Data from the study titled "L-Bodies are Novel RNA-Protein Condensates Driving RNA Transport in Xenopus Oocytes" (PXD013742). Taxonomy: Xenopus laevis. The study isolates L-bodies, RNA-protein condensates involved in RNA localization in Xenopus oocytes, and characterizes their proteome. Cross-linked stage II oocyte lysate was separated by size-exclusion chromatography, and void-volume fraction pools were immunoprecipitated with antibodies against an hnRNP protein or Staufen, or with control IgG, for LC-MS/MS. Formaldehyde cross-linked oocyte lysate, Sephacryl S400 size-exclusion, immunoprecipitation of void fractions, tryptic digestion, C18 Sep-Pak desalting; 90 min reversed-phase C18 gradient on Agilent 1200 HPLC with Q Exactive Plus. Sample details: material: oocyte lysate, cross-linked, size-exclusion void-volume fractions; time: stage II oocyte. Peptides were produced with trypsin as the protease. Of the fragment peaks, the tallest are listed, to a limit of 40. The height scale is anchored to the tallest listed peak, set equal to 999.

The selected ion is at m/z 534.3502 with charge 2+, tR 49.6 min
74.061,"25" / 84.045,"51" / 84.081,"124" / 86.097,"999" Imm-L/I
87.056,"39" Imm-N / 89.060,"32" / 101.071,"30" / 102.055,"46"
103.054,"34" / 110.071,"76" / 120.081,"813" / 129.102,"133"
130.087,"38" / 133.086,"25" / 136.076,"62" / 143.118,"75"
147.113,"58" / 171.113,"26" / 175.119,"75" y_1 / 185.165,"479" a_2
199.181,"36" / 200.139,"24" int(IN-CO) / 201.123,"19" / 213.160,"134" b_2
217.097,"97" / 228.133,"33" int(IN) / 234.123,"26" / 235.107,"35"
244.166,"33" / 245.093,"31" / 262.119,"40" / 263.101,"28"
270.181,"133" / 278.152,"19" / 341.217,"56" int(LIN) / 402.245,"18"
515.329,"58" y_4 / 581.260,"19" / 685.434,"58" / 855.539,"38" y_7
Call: VLINLNLLR
Confidence: very likely, 90%
Modified residues: none
Molecular formula: C49H90N14O12
Mass error: -0.4 ppm
Species: Xenopus laevis
Observed mass: 1066.686 Da